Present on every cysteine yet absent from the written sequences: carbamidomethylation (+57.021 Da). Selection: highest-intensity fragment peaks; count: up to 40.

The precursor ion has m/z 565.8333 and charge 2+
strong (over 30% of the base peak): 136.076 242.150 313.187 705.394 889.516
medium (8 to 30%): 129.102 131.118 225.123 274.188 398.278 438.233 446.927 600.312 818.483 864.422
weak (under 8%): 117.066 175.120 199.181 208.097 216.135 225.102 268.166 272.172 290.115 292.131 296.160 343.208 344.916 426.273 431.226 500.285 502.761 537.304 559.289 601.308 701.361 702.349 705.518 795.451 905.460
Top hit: LQAIPAVYQK (0.99)
Modifications: none
Molecular formula: C53H87N13O14
Calculated monoisotopic mass: 1129.6495 Da
Error: +2.2 ppm
Matched intensity: 75%
From protein: Sentrin-specific protease 6 (SENP6, Q9GZR1)
Residues whose order the peaks leave open: L1-Q2, P5-A6, Y8-K10
Fragment assignments:
705.394 → y6
313.187 → b3
889.516 → y8
242.150 → b2
136.076 → imm. Y
225.123 → b2-17
398.278 → a4
438.233 → y3
818.483 → y7
129.102 → y1-18
426.273 → b4
296.160 → b3-17
268.166 → int PAV
559.289 → int PAVYQ
292.131 → int YQ
537.304 → y4

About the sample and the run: Organism(s): Homo sapiens. Peptide fragmentation: HCD.